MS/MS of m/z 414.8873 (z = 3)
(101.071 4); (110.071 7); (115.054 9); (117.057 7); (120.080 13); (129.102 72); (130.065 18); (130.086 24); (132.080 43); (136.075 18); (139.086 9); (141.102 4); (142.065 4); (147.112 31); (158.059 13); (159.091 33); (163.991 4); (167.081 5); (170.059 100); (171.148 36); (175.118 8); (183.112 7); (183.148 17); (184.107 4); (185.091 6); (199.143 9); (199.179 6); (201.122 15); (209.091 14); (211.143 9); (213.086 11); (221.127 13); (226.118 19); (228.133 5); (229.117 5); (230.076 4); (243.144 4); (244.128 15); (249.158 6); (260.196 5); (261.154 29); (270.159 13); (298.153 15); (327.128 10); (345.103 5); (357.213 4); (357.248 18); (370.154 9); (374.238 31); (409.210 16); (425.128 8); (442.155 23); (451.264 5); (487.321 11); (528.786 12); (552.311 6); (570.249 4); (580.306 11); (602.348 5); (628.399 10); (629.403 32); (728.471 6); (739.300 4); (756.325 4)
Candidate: WKPDNDLLNK
Match confidence: secure
Modifications: none | Formula: C56H87N15O17 | Explained intensity: 39% | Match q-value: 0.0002 | Protein: BMA-SPR-2 (Bma-spr-2, A0A0H5SBS3) | Protein positions: 160-169 | Protein's organism: Brugia malayi | Stretches of unproven order: K2-N5
Labelled peaks:
- y1-H2O, 129.102
- y1-NH3, 130.086
- y1, 147.112
- imm(W), 159.091
- y2-H2O, 243.144
- y2-NH3, 244.128
- y2, 261.154
- b2-NH3, 298.153
- internal PDN, 327.128
- internal DND, 345.103
- y3-NH3, 357.213
- b6-NH3^2+, 370.154
- y3, 374.238
- precursor-NH3^3+, 409.210
- internal PDND, 442.155
- y4, 487.321
- y9^2+, 528.786
- y5, 602.348
- b6-NH3, 739.300
- b6, 756.325

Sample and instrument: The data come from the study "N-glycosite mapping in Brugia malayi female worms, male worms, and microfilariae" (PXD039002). The sample was prepared from Brugia malayi. Proteins were subjected to digestion with trypsin. The peptide ions were fragmented by HCD; the mass spectrometer was Q Exactive.